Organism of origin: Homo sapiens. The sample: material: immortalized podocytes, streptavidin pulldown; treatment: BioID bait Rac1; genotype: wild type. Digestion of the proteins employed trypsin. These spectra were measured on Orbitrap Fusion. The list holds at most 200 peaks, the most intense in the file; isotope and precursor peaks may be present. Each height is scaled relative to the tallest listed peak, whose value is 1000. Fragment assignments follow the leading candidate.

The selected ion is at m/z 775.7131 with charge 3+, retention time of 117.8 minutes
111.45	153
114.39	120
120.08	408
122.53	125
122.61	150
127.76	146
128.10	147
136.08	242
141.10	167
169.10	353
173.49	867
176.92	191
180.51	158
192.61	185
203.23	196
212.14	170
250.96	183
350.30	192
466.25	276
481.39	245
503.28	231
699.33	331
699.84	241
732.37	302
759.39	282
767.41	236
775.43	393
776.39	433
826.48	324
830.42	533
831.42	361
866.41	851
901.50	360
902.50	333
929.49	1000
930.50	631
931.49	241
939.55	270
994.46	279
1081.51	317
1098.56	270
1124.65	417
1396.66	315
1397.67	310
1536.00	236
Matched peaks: y4 (466.25); y8 (866.41); y9 +Q (994.46); y13 (1396.66); b6 (759.39); b7 +A (830.42); b8 +V (929.49); a8 (901.50); internal PA-CO (141.10); internal PA (169.10); imm F (120.08); imm Y (136.08); b7 isotope (831.42); a8 isotope (902.50); b8 isotope (930.50); b8 2nd isotope (931.49); y13 isotope (1397.67)
Candidate: (fo)-QRPYSVAVPAFSQGLDDYGAR
Confidence in the match: 35%
Lower-ranked matches: none of these, 65%
Neutral mass: 2324.117 Da